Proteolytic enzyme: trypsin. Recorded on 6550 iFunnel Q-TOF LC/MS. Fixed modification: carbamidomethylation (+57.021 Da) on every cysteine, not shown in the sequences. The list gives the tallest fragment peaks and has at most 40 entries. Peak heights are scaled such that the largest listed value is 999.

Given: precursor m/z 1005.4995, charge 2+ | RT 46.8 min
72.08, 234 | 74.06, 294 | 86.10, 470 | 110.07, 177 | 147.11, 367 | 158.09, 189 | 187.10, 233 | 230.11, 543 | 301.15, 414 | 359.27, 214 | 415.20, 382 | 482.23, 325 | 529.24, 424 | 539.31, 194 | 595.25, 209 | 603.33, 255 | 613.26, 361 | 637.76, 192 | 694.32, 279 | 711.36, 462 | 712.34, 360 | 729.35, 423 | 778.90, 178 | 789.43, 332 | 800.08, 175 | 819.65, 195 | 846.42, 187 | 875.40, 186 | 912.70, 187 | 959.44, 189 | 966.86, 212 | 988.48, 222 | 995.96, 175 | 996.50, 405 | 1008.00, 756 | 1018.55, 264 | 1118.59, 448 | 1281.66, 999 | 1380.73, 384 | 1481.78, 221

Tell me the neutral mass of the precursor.
The neutral mass is 2008.984 Da, from (m/z − 1.00728) × 2.

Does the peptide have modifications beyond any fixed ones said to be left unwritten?
No, there is none to report.

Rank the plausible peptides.
TQANNTVYTDLSVDELVK
Probability correct: 0.99

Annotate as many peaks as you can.
immonium V = 72.08, a(1) = 74.06, immonium L/I = 86.10, y(1) = 147.11, b(2) = 230.11, b(3) = 301.15, y(3) = 359.27, b(5) = 529.24, y(5) = 603.33, b(6)-17 = 613.26, b(7)-17 = 712.34, b(7) = 729.35, y(7) = 789.43, y(15)-18^2 = 846.42, b(8)-17 = 875.40, precursor-18^2 = 996.50, y(10) = 1118.59, y(11) = 1281.66, y(12) = 1380.73, y(13) = 1481.78

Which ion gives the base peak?
Peak m/z 1281.66 -> y(11): the last 11 residues (YTDLSVDELVK), charge 1+.

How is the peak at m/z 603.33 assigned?
The signal at m/z 603.33 corresponds to y(5), namely the last 5 residues (DELVK), charge 1+.